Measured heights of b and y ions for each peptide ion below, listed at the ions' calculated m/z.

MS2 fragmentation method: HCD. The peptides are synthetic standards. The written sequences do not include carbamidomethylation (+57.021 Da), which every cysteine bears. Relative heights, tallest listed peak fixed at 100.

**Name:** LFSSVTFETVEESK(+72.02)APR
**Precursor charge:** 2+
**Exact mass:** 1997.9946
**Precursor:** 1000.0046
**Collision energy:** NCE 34
* 1465.717:100.0 y12
* 1088.558:69.5 y9
* 1364.669:48.2 y11
* 1217.601:47.5 y10
* 888.442:46.7 y7
* 261.160:43.2 b2
* 175.119:41.6 y1
* 272.172:38.1 y2
* 759.400:31.2 y6
* 987.511:26.6 y8
* 343.209:23.1 y3
* 630.357:21.7 y5
* 1651.817:13.3 y14
* 1564.785:12.7 y13

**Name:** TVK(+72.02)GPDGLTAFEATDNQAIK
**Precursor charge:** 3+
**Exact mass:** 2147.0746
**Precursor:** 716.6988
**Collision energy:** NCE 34
* 860.447:100.0 y8
* 789.410:75.2 y7
* 989.490:54.6 y9
* 1136.558:53.2 y10
* 147.113:52.1 y1
* 201.123:45.7 b2
* 688.362:40.0 y6
* 727.362:35.9 b7
* 573.336:32.5 y5
* 401.239:27.8 b3
* 711.367:21.5 y13^2+
* 260.197:20.8 y2
* 1207.595:19.6 y11
* 331.234:18.6 y3
* 840.446:17.3 b8
* 471.251:14.7 b9^2+
* 1012.531:13.9 b10
* 459.293:10.0 y4
* 797.391:9.6 y15^2+
* 788.380:8.2 b15^2+
* 580.303:7.6 b11^2+
* 941.494:6.7 b9
* 458.261:6.2 b4
* 1308.643:6.0 y12
* 420.727:5.5 b8^2+
* 364.185:5.4 b7^2+
* 670.341:4.5 b6
* 395.209:4.1 y7^2+

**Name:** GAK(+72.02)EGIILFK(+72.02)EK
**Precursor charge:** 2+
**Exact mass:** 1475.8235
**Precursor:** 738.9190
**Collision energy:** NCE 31
* 329.182:100.0 b3
* 849.508:87.4 y6
* 476.271:82.9 y3
* 1019.614:72.1 y8
* 623.340:59.7 y4
* 1148.656:59.4 y9
* 147.113:55.4 y1
* 736.424:54.5 y5
* 628.330:30.7 b6
* 458.225:23.6 b4
* 276.155:22.4 y2
* 129.066:19.0 b2
* 674.890:13.0 y10^2+
* 601.345:6.2 b10^2+
* 854.498:4.0 b8